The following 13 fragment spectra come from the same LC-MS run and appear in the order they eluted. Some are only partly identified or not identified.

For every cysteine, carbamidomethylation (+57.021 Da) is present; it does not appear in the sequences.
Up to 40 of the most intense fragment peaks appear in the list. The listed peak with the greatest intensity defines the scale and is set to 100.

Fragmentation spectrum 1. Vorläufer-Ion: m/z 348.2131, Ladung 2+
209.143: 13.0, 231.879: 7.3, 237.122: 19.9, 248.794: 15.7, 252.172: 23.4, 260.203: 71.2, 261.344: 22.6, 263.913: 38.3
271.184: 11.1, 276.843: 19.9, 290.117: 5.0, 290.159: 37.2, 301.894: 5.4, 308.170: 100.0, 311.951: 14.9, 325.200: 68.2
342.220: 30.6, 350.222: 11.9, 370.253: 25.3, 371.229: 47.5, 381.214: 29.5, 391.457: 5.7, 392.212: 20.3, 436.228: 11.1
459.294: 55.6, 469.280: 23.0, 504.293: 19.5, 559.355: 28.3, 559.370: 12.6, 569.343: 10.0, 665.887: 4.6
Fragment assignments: none made
Top hit: no reliable match
Precursor neutral mass: 694.412 Da

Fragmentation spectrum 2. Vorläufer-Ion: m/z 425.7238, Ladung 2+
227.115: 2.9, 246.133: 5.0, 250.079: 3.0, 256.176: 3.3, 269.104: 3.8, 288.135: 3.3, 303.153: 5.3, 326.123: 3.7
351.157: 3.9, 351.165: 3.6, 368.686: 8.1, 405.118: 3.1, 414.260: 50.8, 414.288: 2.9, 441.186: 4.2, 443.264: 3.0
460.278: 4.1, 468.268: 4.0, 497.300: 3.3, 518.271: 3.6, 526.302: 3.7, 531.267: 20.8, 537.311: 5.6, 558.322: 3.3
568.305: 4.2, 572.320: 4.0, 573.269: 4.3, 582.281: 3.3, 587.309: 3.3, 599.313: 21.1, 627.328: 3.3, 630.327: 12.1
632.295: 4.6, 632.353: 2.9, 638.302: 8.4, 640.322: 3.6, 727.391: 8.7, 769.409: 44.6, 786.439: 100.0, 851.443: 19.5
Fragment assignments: none made
Top hit: not identified
Precursor neutral mass: 849.433 Da

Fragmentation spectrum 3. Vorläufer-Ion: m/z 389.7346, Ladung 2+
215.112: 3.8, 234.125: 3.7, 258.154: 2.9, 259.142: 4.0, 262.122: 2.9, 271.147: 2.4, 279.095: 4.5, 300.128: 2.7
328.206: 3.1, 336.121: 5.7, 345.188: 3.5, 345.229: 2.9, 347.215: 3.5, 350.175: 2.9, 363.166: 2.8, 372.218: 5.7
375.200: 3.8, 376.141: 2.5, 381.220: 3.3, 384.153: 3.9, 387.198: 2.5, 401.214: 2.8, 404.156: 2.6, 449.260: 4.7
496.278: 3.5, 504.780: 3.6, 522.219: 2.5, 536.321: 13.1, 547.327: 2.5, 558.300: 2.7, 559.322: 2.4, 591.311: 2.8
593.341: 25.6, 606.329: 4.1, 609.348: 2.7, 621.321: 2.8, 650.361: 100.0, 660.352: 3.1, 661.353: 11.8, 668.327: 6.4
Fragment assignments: [(536.321, "y4+"), (593.341, "y5+"), (650.361, "y6+"), (258.154, "y2-H2O+"), (259.142, "y2-NH3+"), (372.218, "y3-NH3+"), (381.220, "prec-NH3++"), (375.200, "internal GGFL")]
Top hit: KGGFLTR
Confidence: 40%
Precursor neutral mass: 777.455 Da

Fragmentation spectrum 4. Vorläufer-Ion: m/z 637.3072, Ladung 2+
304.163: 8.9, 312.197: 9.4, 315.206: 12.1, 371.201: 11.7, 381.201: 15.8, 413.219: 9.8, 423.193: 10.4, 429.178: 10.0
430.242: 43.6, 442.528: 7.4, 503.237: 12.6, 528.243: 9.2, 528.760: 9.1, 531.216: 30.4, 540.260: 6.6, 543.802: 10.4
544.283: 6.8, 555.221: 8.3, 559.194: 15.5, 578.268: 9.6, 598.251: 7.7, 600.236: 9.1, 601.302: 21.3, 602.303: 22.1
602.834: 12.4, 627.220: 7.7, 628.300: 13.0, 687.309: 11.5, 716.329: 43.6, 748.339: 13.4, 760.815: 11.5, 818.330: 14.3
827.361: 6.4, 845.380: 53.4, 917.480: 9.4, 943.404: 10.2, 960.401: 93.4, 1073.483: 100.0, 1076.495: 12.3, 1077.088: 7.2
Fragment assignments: none made
Top hit: not identified
Precursor neutral mass: 1272.600 Da

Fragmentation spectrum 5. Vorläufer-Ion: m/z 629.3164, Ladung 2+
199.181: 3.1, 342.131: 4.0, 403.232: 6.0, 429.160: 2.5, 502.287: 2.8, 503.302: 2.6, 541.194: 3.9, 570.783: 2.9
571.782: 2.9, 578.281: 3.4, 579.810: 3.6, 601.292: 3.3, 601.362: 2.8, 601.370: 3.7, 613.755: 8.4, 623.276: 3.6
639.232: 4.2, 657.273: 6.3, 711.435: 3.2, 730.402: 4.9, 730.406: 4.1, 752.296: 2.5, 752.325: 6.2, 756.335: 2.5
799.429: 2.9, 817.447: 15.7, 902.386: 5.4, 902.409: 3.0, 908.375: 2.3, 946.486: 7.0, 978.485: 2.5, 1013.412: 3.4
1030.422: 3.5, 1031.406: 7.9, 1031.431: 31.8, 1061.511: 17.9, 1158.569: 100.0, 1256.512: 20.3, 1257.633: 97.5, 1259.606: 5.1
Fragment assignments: none made
Top hit: none found
Precursor neutral mass: 1256.618 Da

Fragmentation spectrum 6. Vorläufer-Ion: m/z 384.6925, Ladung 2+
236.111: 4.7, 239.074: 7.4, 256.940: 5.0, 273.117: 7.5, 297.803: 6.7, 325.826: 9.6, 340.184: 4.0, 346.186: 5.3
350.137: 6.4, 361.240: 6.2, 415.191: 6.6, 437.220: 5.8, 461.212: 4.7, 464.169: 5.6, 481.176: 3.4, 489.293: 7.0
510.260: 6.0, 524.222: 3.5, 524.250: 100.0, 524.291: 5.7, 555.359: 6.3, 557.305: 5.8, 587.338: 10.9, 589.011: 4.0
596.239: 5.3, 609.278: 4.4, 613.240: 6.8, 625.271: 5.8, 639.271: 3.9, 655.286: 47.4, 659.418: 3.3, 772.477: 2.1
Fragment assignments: none made
Top hit: no peptide assigned
Precursor neutral mass: 767.370 Da

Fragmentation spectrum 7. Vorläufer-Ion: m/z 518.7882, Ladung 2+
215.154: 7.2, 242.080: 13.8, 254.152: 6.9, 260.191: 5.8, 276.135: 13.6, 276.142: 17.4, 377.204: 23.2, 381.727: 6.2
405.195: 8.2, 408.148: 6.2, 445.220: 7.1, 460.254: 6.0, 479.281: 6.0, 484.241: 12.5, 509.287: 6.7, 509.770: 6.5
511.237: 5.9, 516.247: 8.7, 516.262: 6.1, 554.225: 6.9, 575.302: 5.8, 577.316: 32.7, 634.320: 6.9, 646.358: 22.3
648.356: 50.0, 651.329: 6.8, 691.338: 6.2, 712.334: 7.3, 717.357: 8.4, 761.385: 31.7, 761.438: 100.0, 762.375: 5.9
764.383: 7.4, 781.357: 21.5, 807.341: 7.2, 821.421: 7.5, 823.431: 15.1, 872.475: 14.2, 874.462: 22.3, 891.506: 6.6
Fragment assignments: none made
Top hit: unassigned
Precursor neutral mass: 1035.562 Da

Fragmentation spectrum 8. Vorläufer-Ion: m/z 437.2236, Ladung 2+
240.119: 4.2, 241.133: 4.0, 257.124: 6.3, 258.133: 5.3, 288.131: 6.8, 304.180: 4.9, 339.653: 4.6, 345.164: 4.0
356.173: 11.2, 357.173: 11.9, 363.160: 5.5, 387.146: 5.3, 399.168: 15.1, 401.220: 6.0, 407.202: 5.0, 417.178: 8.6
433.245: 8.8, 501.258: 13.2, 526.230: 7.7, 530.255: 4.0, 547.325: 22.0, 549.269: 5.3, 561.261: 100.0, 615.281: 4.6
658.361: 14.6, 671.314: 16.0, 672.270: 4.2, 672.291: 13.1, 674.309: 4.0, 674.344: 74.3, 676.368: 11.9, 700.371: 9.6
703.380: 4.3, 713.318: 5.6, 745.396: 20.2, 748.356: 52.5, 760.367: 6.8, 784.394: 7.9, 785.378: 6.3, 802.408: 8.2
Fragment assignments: none made
Top hit: no peptide assigned
Precursor neutral mass: 872.433 Da

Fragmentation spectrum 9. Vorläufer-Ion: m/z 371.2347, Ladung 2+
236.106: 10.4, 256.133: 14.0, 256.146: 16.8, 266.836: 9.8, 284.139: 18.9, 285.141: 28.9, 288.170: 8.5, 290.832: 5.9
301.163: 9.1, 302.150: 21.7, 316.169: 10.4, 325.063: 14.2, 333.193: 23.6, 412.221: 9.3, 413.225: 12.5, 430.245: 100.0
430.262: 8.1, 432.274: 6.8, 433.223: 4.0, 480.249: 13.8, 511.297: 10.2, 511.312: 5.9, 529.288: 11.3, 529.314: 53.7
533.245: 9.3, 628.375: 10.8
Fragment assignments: none made
Top hit: unassigned
Precursor neutral mass: 740.455 Da

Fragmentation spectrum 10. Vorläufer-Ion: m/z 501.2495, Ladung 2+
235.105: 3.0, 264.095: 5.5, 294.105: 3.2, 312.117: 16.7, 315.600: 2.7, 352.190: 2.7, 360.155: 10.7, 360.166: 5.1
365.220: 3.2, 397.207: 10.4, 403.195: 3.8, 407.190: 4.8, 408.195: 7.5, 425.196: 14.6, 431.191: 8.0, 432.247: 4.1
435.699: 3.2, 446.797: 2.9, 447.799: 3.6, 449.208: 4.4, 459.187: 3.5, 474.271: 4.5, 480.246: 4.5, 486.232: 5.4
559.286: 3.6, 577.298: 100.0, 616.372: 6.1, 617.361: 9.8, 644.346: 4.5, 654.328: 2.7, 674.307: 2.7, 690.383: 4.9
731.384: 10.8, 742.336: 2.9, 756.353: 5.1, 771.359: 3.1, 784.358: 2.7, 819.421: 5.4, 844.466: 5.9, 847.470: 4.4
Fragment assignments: none made
Top hit: no confident match
Precursor neutral mass: 1000.484 Da

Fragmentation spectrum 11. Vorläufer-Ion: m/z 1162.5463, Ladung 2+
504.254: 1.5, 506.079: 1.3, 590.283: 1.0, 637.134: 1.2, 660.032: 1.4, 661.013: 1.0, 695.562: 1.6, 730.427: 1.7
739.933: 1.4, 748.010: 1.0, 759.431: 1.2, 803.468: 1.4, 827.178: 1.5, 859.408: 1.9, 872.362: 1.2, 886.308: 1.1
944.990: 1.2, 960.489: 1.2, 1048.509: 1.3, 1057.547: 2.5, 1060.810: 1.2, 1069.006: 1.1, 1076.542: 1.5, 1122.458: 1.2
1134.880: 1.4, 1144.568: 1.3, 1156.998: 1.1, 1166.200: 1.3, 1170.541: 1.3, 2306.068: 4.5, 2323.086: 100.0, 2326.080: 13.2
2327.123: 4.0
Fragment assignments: none made
Top hit: none found
Precursor neutral mass: 2323.078 Da

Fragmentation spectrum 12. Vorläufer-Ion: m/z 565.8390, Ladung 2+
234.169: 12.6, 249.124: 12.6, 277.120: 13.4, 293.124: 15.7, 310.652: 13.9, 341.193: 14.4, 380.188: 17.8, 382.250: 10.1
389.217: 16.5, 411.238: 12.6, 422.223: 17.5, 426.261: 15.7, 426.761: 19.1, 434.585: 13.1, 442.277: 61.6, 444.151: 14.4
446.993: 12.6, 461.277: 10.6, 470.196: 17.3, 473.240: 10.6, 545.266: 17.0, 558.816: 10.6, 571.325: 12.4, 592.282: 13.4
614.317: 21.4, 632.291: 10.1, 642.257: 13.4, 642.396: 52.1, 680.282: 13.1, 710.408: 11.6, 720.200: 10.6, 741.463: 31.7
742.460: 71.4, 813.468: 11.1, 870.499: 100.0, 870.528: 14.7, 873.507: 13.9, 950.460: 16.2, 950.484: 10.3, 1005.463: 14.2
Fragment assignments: none made
Top hit: no peptide assigned
Precursor neutral mass: 1129.663 Da

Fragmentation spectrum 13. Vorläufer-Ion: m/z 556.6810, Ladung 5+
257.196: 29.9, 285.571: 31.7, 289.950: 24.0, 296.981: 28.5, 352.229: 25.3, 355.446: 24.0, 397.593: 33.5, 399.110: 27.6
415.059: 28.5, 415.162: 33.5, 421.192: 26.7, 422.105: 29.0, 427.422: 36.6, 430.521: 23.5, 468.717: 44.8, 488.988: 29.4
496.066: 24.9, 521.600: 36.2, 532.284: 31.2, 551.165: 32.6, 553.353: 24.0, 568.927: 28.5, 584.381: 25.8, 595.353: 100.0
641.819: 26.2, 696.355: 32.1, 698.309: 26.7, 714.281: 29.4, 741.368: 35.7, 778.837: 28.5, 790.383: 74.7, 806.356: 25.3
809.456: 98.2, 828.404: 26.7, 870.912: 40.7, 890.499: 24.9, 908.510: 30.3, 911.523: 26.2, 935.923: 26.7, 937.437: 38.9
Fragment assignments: none made
Top hit: no confident match
Precursor neutral mass: 2778.369 Da

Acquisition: Source species: Brucella abortus. The study characterises Mpc, a lipid transport complex with homology to the Mla and Pqi systems, in Brucella abortus, looking at its roles in envelope stress tolerance, macrophage survival and outer membrane vesicle lipid composition. This proteomics dataset is a Strep-tag pull-down of MpcA from a strain carrying chromosomal MpcA-StrepTag, used to identify its interaction partners. Sample details: material: cell lysate; extract: Strep-tag affinity pull-down of MpcA (MagStrep XT beads). Digested with trypsin. The data come from timsTOF Pro.